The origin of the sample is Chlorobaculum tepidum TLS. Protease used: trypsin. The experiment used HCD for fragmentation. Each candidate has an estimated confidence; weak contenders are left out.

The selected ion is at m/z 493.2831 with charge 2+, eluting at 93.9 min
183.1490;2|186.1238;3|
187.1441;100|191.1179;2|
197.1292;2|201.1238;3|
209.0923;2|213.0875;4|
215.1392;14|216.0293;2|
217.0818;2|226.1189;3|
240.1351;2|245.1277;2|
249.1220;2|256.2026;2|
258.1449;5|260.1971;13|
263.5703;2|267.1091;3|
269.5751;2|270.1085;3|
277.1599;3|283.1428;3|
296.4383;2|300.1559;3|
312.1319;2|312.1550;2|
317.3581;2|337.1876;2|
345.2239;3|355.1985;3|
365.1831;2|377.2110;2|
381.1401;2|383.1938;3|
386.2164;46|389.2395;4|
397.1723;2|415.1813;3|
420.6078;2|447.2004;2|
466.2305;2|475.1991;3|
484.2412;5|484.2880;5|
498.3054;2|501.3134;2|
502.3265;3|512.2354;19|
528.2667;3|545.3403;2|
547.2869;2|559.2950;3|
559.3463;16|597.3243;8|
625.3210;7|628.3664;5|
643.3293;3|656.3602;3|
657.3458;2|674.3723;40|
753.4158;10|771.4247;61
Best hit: TLPN(deam)GLELK (confidence 0.99)
Chemical formula: C44H76N10O15 | Theoretical neutral mass: 984.5492 Da | Matched intensity: 79% | Bond coverage: 6 of 8 | From protein: Gamma-glutamyl phosphate reductase (proA, Q8KCE9) | Protein positions: 100-108 | Protein's organism: Chlorobaculum tepidum | Observed mass: 984.552 Da | Order not fixed by the main ion series: T1-L2, L8-K9
Peak labels:
187.1441 a2
197.1292 b2-H2O
213.0875 internal PN(deam)
215.1392 b2
260.1971 y2
270.1085 internal PN(deam)G
300.1559 internal GLE
377.2110 y7-H2O++
383.1938 internal LPN(deam)G
386.2164 y7++
389.2395 y3
415.1813 internal N(deam)GLE
466.2305 b5-H2O
484.2412 b5
502.3265 y4
512.2354 internal PN(deam)GLE
559.3463 y5
597.3243 b6
625.3210 internal PN(deam)GLEL
656.3602 y6-H2O
657.3458 y6-NH3
674.3723 y6
753.4158 y7-H2O
771.4247 y7